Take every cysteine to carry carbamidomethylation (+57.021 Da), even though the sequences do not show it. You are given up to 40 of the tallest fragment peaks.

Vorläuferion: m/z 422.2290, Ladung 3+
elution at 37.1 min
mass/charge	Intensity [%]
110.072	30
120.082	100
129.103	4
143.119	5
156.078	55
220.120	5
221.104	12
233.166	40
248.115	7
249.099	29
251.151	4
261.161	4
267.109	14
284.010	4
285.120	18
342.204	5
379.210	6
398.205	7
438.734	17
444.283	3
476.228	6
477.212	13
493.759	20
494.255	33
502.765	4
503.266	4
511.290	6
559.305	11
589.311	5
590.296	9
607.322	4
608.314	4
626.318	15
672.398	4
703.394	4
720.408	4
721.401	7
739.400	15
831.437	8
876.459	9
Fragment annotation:
- 156.078: y1
- 285.120: y2
- 398.205: y3
- 511.290: y4
- 626.318: y5
- 739.400: y6
- 876.459: y7
- 438.734: y7++
- 502.765: y8++
- 559.305: y9++
- 261.161: b2
- 267.109: y2-H2O
- 493.759: y8-H2O++
- 494.255: y8-NH3++
- 233.166: a2
- 251.151: int(HL)
- 342.204: int(LDL)
- 379.210: int(IQH)
- 110.072: imm H
- 120.082: imm F
- 503.266: y8++ isotope
Candidate sequences:
#1 FIQHLDLIEH: almost certain, 99%
Modifications: none | Molecular formula: C59H89N15O16 | Theoretical neutral mass: 1263.6612 Da | Share of listed intensity explained: 75% | Bond coverage: 9 of 9 | Source protein: Zinc finger and SCAN domain-containing protein 26 (ZSCAN26, Q16670) | Protein positions: 240-249 | Neutral mass: 1263.665 Da | Residues whose order the peaks leave open: none

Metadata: Sample source (organism): Homo sapiens. Frag. method: HCD.